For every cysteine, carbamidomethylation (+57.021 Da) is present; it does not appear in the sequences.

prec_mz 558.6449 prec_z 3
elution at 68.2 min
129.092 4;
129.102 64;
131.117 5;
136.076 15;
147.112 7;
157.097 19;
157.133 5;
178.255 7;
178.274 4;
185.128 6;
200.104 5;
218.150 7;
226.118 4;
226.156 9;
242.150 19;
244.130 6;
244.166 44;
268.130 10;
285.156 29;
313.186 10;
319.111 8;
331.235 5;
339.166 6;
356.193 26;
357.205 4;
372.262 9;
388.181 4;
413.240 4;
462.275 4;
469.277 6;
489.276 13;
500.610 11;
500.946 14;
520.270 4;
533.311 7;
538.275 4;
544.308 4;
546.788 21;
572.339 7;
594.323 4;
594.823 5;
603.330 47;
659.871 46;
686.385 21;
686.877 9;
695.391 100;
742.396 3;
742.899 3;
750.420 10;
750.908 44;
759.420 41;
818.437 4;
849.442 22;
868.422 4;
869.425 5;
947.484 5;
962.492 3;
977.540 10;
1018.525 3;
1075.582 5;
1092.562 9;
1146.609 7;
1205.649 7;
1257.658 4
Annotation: 147.112 [y1 +K] | 244.166 [y2 +P] | 372.262 [y3 +K] | 572.339 [y5 +AE] | 686.385 [y6 +N] | 849.442 [y7 +Y] | 977.540 [y8 +K] | 489.276 [y8(2+)] | 1092.562 [y9 +D] | 546.788 [y9(2+)] | 1205.649 [y10 +L] | 603.330 [y10(2+)] | 659.871 [y11(2+) +L] | 695.391 [y12(2+) +A] | 759.420 [y13(2+) +Q] | 157.097 [b1 +(carb)-I] | 285.156 [b2 +Q] | 356.193 [b3 +A] | 469.277 [b4 +L] | 413.240 [b7(2+) +LDK] | 226.156 [y2-H2O] | 242.150 [y4-H2O(2+)] | 538.275 [y9-NH3(2+)] | 594.323 [y10-H2O(2+)] | 594.823 [y10-NH3(2+)] | 686.877 [y12-NH3(2+)] | 750.420 [y13-H2O(2+)] | 750.908 [y13-NH3(2+)] | 268.130 [b2-NH3] | 339.166 [b3-NH3] | 129.102 [a1] | 157.133 [int. AL-CO] | 185.128 [int. AL] | 200.104 [int. QA] | 244.130 [int. DK] | 313.186 [int. QAL] | 136.076 [imm. Y]
Sequence: (carb)-IQALLDKYNAEKPK
ID confidence: 75%
Other candidates: none of these [25%]
Observed mass: 1672.913 Da

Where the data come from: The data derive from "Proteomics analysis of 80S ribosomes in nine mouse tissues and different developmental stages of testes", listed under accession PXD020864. Biological source: Mus musculus. Experimental condition: material: kidney; time: adult; extract: 80S ribosome (monosome) proteins. Proteolysis was carried out with trypsin. Tandem mass spectra were obtained on Orbitrap Fusion Lumos by means of HCD fragmentation.